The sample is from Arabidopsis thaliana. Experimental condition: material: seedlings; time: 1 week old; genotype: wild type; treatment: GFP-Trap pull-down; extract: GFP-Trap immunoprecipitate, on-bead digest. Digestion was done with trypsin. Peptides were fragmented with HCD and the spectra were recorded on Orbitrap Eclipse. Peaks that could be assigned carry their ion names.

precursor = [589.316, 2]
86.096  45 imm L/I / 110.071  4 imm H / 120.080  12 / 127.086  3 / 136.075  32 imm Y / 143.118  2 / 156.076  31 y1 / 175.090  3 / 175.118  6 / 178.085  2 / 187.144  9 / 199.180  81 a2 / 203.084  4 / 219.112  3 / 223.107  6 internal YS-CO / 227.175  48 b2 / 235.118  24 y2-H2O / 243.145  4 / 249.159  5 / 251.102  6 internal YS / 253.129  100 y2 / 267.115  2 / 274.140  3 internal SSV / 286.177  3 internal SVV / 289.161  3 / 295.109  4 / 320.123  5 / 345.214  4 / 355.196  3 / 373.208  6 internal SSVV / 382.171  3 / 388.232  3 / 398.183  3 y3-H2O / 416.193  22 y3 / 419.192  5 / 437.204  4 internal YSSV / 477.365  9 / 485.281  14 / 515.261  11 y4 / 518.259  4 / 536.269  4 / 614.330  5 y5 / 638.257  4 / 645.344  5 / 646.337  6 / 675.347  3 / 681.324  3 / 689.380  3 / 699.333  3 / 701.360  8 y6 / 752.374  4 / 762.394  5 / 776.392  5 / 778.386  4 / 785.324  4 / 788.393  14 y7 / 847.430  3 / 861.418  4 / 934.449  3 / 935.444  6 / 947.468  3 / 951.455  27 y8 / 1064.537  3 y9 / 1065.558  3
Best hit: ILYSSVVYPH
Reliability: 99%
Elemental formula: C57H84N12O15
Bond coverage: 9 of 9
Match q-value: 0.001
Termini: one end was not made by the enzyme